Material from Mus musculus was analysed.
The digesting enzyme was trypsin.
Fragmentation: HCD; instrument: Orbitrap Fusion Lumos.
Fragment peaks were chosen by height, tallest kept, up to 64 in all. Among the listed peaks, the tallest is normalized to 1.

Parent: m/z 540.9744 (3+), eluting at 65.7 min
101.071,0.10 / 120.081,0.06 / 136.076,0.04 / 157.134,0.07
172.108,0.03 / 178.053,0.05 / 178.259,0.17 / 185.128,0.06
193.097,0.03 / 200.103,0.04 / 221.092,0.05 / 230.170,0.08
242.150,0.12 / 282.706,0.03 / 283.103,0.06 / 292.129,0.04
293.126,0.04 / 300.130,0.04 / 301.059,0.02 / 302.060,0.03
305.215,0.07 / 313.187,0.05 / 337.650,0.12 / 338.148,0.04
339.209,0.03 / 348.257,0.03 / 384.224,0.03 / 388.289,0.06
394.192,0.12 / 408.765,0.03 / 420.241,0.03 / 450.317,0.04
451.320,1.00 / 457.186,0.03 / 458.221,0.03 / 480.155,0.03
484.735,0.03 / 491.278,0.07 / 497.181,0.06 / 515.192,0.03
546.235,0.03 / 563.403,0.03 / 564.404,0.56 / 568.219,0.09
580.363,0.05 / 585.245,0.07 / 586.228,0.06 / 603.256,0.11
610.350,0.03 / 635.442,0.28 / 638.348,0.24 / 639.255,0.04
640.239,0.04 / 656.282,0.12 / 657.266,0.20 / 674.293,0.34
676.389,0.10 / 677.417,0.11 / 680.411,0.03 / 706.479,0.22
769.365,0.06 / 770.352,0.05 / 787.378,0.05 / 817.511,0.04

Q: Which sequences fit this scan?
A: QGNMTAALQAALK[+304.2071]
Certainty: confident, 99%

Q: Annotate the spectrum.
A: y1 at 451.32 | y2 at 564.40 | b7 at 674.29 | y3 at 635.44 | y4 at 706.48 | b7-NH3 at 657.27 | b7-H2O at 656.28 | int(LQ) at 242.15 | b6 at 603.26 | a1 at 101.07 | int(AL-CO) at 157.13 | intact tag at 305.22 | b6-H2O at 585.25 | b3-NH3 at 283.10 | b6-NH3 at 586.23 | b8-H2O at 769.37 | int(AL) at 185.13 | b8-NH3 at 770.35 | b8 at 787.38 | int(ALQ) at 313.19 | int(QA) at 200.10 | b3 at 300.13 | y5-NH3 at 817.51 | int(AALQ) at 384.22 | y2++ at 282.71 | b5-NH3 at 515.19 | int(QA-CO) at 172.11

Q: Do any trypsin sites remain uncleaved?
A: Zero.

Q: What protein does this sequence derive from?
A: Actin-related protein 2/3 complex subunit 5 (Arpc5, Q9CPW4), residues 48 to 60.